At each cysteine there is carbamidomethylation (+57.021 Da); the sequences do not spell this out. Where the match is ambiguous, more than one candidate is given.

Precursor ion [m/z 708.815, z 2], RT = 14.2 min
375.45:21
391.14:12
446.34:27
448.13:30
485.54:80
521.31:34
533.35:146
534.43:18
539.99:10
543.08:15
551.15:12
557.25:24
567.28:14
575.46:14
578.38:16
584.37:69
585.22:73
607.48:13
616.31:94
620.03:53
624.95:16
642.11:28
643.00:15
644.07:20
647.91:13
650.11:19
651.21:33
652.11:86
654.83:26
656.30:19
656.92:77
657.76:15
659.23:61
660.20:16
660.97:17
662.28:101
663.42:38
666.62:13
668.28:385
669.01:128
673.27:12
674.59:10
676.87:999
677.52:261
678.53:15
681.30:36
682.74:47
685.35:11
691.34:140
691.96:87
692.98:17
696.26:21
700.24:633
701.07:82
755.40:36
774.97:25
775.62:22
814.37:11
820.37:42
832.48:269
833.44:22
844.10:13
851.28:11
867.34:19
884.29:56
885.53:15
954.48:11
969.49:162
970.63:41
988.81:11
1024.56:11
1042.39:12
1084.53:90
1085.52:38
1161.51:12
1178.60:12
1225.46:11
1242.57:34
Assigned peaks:
m/z 446.34: y4
m/z 533.35: y5
m/z 662.28: y6
m/z 832.48: y8
m/z 969.49: y9
m/z 485.54: y9++
m/z 1084.53: y10
m/z 616.31: y11++
m/z 652.11: y12++
m/z 448.13: b4
m/z 585.22: b5
m/z 642.11: b6
m/z 755.40: b7
m/z 884.29: b8
m/z 1242.57: b12
m/z 557.25: a5
m/z 700.24: precursor-H2O++
m/z 534.43: y5 M+1
m/z 643.00: b6 M+1
m/z 663.42: y6 M+1
m/z 833.44: y8 M+1
m/z 970.63: y9 M+1
Match: NAM(+15.99)DHGLESAAER [high]
PTMs: oxidation on M3
Calculated mass: 1415.6099 Da
Explained intensity: 40%

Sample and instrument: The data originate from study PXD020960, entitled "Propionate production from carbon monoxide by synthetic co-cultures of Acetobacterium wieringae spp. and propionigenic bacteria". The study's record names Acetobacterium wieringae and Anaerotignum neopropionicum DSM 3847. Recorded for this sample: strain: Acetobacterium wieringae strain JM + Anaerotignum neopropionicum DSM 3847; material: cell pellet; treatment: carbon monoxide with 20 mM acetate; medium: basal medium with 1 mM formate, 0.1 g/L yeast extract, 20 mM acetate, CO/N2/CO2 (50:30:20) headspace; time: day 15; extract: SDS lysate, in-gel trypsin digest; fraction: gel slice 1. Digestion enzyme: trypsin. Peptides were fragmented with CID and the spectra were recorded on LTQ Orbitrap. MS2 resolution: low (0.5 m/z tolerance).